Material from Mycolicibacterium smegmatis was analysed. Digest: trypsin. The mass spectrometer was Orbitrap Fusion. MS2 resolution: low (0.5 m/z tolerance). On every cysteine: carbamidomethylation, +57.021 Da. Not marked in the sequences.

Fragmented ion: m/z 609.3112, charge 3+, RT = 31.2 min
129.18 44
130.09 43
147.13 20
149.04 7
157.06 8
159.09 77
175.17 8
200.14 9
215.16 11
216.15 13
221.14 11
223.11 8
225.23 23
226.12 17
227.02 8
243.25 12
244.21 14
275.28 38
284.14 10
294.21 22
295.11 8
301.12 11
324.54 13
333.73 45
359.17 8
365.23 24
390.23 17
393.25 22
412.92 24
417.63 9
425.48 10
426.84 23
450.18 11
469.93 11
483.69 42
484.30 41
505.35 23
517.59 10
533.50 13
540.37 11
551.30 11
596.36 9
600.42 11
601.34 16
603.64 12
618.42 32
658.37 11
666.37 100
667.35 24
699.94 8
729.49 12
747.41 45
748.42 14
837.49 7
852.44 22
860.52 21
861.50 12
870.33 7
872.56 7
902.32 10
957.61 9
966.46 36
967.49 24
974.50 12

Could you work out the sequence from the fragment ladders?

Given a precursor m/z of 609.3112 and a charge of 3+, the neutral mass equals 1824.912 Da.

y ions: C-terminus first, starting mass water plus a proton (19.018):
y1 147.13: +128.11 = K/Q
y2 275.28: +128.15 = K/Q
y3 390.23: +114.95 = D
y4 505.35: +115.12 = D
y5 618.42: +113.07 = L/I
y6 747.41: +128.99 = E
y7 860.52: +113.11 = L/I
y8 974.50: +113.98 = N
Subtract the last y ion from the whole peptide (MH+): 851.42 = an unresolved gap

b series, N-terminal end first, starting from the mass of a proton (1.007):
b2 294.21: +293.20 = possibly H + R
b3 393.25: +99.04 = V
b5 551.30: +158.05 = possibly A + S, or G + T
b6 666.37: +115.07 = D
b7 852.44: +186.07 = W
b8 966.46: +114.02 = N

From these steps alone: <gap 293.20>V<gap 158.05>DWNLELDD(K/Q)(K/Q). L is written for L/I.

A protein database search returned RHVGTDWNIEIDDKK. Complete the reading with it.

293.20: RH, 293.160 by calculation
158.05: GT, 158.069 by calculation
The peptide's calculated mass is 1824.912 Da.

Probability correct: 99%
Assignments: a(1) or y(1)-H2O (129.18), y(1) (147.13), imm W (159.09), y(2) (275.28), b(2) (294.21), b(6)++ (333.73), a(3) (365.23), y(3) (390.23), b(3) (393.25), b(7)++ (426.84), b(8)++ (483.69), y(4) (505.35), b(9)++ (540.37), b(5) (551.30), y(5)-NH3 (601.34), prec-H2O+++ (603.64), y(5) (618.42), b(6) (666.37), b(6) M+1 (667.35), y(6) (747.41), y(6) M+1 (748.42), b(7) (852.44), y(7) (860.52), y(7) M+1 (861.50), b(8) (966.46), b(8) M+1 (967.49), y(8) (974.50)